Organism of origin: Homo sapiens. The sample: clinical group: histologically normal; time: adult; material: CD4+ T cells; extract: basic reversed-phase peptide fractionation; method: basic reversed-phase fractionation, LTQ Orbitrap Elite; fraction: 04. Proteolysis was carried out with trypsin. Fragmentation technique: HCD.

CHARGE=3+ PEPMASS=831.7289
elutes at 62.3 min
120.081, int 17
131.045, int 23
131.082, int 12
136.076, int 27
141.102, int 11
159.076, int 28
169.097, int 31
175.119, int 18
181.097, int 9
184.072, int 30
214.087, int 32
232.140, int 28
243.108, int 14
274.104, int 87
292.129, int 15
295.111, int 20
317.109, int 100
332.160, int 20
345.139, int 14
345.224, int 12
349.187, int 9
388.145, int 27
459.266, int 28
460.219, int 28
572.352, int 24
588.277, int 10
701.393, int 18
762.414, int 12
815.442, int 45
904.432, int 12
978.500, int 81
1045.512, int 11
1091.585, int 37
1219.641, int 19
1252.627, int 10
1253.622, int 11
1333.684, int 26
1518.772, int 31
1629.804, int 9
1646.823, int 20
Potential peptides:
- [Carbamyl]-SADAPAYQQGQNQLYNELNLGR (confidence 99%)
Theoretical neutral mass: 2492.1680 Da
Source protein: T-cell surface glycoprotein CD3 zeta chain (CD247, P20963)
Species: Homo sapiens
Measured neutral mass: 2492.165 Da
Identified fragments:
317.109,b3
978.500,y8
815.442,y7
1091.585,y9
169.097,int(AP)
1518.772,y13
184.072,b2-H2O
232.140,y2
459.266,y4
460.219,int(PAYQ)
136.076,Imm-Y
388.145,b4
1333.684,y11
572.352,y5
131.045,b1
1646.823,y14
332.160,int(PAY)
1219.641,y10
175.119,y1
701.393,y6
292.129,int(YQ)
243.108,int(QN)
345.224,y3
141.102,int(AP-CO)
588.277,int(PAYQQ)
1629.804,y14-NH3